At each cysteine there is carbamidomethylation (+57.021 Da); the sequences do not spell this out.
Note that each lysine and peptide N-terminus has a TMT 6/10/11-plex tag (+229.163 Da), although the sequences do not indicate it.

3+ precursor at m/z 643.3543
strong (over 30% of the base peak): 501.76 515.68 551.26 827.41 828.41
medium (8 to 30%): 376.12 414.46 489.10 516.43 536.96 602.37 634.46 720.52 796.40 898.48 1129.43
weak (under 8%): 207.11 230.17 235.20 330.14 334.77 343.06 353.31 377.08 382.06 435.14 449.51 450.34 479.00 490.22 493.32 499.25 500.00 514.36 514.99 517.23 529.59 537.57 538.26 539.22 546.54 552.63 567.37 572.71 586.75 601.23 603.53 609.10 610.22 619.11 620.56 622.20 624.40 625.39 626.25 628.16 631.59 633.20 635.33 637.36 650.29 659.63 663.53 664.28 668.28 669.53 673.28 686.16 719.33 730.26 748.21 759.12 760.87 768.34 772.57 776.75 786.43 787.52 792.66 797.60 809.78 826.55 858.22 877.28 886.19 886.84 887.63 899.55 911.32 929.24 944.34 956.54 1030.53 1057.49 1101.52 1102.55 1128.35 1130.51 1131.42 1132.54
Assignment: DYCQPHAPGALLK
Match confidence: 99%
Modified residues: only the fixed ones | Elemental formula: C81[13C]8H140N20[15N]2O23S | Calculated mass: 1927.0391 Da | Precursor mass error: +1.0 ppm | Explained intensity: 55% | Backbone bonds with an ion: 7 of 12 | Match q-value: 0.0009 | Precursor neutral mass: 1927.041 Da
Labelled peaks: y(1) = 376.12, y(2) = 489.10, y(3) = 602.37, y(6) = 827.41, y(6)^2 = 414.46, y(7) = 898.48, y(9) = 1132.54, b(3) = 668.28, b(4) = 796.40, b(6)^2 = 515.68, b(7) = 1101.52, b(7)^2 = 551.26, b(11)^2 = 720.52, y(1)+i = 377.08, y(3)+i = 603.53, y(6)+i = 828.41, y(7)+i = 899.55, b(7)+i = 1102.55

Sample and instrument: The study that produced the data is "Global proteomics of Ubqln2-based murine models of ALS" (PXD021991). Species listed for the study: Homo sapiens and Mus musculus. The sample: material: hippocampus; tmt channels: Ubqln2 knockout and wild type littermates mixed; method: TMT10-plex SPS-MS3, Orbitrap Fusion; fraction: 7. Enzyme used for proteolysis: trypsin. Precursor fragmentation: CID. Fragment tolerance: 0.5 m/z.